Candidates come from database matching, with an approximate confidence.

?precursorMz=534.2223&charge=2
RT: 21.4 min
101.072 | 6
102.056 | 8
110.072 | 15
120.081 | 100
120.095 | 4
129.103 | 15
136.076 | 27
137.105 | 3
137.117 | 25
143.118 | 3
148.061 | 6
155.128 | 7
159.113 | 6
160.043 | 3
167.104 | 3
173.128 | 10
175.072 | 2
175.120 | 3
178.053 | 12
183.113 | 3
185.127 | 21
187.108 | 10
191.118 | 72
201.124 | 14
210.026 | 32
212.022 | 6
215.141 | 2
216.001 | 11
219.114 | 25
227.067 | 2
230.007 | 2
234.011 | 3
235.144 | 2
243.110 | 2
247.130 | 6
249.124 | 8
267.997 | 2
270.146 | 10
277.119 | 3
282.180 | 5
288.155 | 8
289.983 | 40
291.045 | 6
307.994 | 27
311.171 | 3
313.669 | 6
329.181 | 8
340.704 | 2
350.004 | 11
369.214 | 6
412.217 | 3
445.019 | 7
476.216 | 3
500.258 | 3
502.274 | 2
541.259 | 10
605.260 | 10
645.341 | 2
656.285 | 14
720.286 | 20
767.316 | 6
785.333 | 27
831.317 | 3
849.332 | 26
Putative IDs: {"AFEDEM(ox)SGR(+10)": "very high"}
Formula: C36[13C]6H64N8[15N]4O18S | Theoretical neutral mass: 1066.4265 Da | Matched intensity: 47% | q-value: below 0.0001 | Precursor neutral mass: 1066.430 Da | Order taken from the database: A1-F2, S7-G8
Interpreted peaks:
imm E	102.056
imm F	120.081
y1	185.127
a2	191.118
b2	219.114
y3-H2O	311.171
y3	329.181
y4-CH4SO	412.217
y4	476.216
y5-CH4SO	541.259
y5	605.260
y6-CH4SO	656.285
y6	720.286
y7-CH4SO	785.333
y7-H2O	831.317
y7	849.332

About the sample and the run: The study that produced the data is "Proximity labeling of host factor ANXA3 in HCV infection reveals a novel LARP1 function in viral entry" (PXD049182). Experimental condition: organism: Homo sapiens; hepatitis C virus; strain: Huh7.5; material: cell lysate streptavidin pull-down; extract: biotinylated proteins, streptavidin enrichment, in-gel trypsin digest. The sample was digested using trypsin. Data were collected with HCD fragmentation on Q Exactive.